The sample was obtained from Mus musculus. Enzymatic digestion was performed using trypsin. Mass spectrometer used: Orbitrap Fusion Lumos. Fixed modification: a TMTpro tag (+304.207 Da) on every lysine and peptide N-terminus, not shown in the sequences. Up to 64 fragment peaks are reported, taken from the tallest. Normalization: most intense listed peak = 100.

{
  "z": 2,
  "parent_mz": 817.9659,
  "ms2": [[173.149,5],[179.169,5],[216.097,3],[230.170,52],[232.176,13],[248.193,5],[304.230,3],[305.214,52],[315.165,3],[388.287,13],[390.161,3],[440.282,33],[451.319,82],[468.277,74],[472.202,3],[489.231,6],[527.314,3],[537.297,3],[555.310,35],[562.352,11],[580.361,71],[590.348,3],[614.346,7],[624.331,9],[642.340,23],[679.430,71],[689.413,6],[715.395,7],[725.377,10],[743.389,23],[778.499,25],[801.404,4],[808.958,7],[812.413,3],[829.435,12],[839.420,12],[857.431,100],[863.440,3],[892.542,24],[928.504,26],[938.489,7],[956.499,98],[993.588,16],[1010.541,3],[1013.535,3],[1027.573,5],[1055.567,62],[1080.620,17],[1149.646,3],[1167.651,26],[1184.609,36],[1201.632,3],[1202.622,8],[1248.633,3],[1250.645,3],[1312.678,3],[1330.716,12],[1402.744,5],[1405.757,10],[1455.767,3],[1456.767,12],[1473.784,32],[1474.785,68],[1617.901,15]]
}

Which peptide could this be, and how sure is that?
* YSSTNVVEK [99%]

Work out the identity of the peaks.
857.431 → b5
956.499 → b6
451.319 → y1
468.277 → b1
679.430 → y3
580.361 → y2
1055.567 → b7
305.214 → cleaved tag
1184.609 → b8
555.310 → b2
440.282 → a1
1167.651 → y8
928.504 → a6
778.499 → y4
892.542 → y5
743.389 → b4
642.340 → b3
1080.620 → y7
993.588 → y6
839.420 → b5-H2O
829.435 → a5
562.352 → y2-H2O
725.377 → b4-H2O
624.331 → b3-H2O
938.489 → b6-H2O
808.958 → precursor-H2O 2+
614.346 → a3
715.395 → a4
1027.573 → a7
390.161 → SSTN internal
537.297 → b2-H2O
1149.646 → y8-H2O
527.314 → a2
315.165 → TNV internal
216.097 → TN internal

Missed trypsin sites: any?
None were missed.

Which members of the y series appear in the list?
y1, y2, y3, y4, y5, y6, y7 and y8.

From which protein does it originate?
B-cell receptor-associated protein 29 (Bcap29, Q61334), residues 73 to 81.